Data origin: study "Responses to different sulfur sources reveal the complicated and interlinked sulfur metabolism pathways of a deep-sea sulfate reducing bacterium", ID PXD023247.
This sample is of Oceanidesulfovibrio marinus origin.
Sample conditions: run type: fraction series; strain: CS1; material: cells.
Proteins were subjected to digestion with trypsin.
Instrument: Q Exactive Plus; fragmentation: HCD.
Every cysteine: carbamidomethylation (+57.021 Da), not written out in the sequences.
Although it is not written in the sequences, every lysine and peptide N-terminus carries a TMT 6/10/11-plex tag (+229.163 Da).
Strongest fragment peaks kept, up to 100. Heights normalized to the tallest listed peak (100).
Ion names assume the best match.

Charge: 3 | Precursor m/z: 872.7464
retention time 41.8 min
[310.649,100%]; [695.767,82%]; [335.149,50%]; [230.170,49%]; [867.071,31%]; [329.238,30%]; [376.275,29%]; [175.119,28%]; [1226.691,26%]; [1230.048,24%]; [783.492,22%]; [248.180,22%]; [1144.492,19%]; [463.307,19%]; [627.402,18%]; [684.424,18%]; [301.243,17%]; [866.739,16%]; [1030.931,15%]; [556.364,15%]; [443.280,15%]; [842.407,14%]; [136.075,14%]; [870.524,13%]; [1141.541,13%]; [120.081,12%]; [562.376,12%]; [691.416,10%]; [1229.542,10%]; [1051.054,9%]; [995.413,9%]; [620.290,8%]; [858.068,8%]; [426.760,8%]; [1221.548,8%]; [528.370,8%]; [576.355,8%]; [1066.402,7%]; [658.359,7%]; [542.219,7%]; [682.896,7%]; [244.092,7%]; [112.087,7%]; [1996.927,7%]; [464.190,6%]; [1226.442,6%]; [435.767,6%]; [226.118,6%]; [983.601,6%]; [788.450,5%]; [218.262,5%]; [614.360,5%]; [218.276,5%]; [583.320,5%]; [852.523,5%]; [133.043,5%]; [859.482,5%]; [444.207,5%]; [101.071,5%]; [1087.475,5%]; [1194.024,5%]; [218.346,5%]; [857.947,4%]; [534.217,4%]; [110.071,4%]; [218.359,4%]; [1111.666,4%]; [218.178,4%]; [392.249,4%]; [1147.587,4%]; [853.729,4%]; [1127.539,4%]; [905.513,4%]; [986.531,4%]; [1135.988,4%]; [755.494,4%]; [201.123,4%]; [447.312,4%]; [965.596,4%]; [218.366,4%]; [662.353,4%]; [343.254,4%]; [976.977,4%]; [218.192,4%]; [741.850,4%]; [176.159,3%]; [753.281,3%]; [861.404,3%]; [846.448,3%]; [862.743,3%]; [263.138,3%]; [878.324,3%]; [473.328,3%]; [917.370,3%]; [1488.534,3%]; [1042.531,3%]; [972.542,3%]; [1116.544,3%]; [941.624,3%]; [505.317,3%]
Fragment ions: 310.649 is y(4)++ | 695.767 is y(10)++ | 335.149 is y(2) | 230.170 is tag ion | 867.071 is precursor-NH3+++ | 329.238 is b(1) | 175.119 is y(1) | 1226.691 is b(10) | 783.492 is b(6) | 1144.492 is y(19)++ | 627.402 is b(4) | 684.424 is b(5) | 301.243 is a(1) | 866.739 is precursor-H2O+++ | 1030.931 is y(17)++ | 556.364 is b(3) | 443.280 is b(2) | 870.524 is b(7) | 1141.541 is b(18)++ | 120.081 is immonium F | 995.413 is y(16)++ | 620.290 is y(4) | 1221.548 is b(19)++ | 528.370 is a(3) | 1066.402 is y(8)-NH3 | 542.219 is y(8)++ | 244.092 is int(QD) | 112.087 is immonium R-NH3 | 1996.927 is b(16) | 464.190 is y(3) | 1226.442 is y(9)-NH3 | 983.601 is b(8) | 133.043 is immonium C(cam) | 444.207 is int(SLQD) | 101.071 is immonium Q | 1087.475 is y(18)++ | 1111.666 is b(9) | 1135.988 is y(19)-NH3++ | 755.494 is a(6) | 201.123 is int(SL) | 965.596 is b(8)-H2O | 753.281 is y(11)++ | 878.324 is y(6)-NH3 | 917.370 is y(14)++ | 1488.534 is y(11)-NH3
Sequence: VNIAGVSLQDFCSTCDRECR, 99%
Modified residues: only the fixed ones
Molecular formula: C103[13C]4H175N32[15N]O37S3
Calculated mass: 2615.2093 Da
Share of listed intensity explained: 66%
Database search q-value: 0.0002
Protein match: L-lactate dehydrogenase (ldh, A0ABX6NJK7)